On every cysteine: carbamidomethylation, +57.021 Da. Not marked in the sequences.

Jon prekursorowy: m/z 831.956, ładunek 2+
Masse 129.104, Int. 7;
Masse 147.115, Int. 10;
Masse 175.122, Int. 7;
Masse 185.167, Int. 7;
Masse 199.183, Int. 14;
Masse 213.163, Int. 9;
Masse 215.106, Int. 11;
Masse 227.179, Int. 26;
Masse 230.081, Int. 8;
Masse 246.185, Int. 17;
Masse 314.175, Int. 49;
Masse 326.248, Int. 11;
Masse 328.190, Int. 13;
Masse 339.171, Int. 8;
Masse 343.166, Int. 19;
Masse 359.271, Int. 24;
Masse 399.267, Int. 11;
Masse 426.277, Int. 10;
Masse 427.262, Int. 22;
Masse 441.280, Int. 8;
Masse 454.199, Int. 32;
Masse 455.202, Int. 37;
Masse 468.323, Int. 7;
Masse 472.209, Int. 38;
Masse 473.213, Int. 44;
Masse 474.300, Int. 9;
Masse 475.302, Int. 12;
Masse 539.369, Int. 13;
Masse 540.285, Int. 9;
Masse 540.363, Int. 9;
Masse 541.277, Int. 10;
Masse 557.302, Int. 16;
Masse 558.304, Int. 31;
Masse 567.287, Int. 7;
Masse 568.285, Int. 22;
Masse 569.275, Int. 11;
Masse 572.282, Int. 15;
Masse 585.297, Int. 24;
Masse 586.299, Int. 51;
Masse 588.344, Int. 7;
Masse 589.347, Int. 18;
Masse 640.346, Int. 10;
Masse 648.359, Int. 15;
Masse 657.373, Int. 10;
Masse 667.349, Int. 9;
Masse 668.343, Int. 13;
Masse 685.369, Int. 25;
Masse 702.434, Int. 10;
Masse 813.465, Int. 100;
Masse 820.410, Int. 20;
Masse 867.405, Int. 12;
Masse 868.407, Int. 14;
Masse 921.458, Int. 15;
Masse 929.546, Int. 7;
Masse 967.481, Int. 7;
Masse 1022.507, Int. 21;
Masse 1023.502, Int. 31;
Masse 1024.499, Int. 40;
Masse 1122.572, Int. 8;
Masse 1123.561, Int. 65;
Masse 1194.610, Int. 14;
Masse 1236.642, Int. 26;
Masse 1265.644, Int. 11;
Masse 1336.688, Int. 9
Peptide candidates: {"VDVIITTTGDGMTLAR": 0.99}
Modifications: none
Neutral mass: 1661.897 Da
Stretches of unproven order: V1-D2, G9-D10, G11-A15
Peak assignments: y1 175.122 | y6 648.359 | y8 820.410 | y9 921.458 | y10 1022.507 | y11 1123.561 | y12 1236.642 | b2 215.106 | b3 314.175 | b4 427.262 | a4 399.267 | int. GDG 230.081 | int. DVI 328.190 | int. DVII 441.280
Likely also present: LLVAAAVGVSNDTFQR, charge 2, m/z 830.97; its peaks: b2 227.179 | b3 326.248 | b5 468.323 | y7 867.405 | y9 1023.502 | y10 1122.572

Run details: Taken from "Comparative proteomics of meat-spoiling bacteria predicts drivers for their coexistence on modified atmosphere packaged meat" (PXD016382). The sample: material: bacterial cells; medium: meat simulation medium; time: exponential growth phase. Protein digestion was performed with trypsin. The peptide ions were fragmented by HCD; the mass spectrometer was Q Exactive HF-X.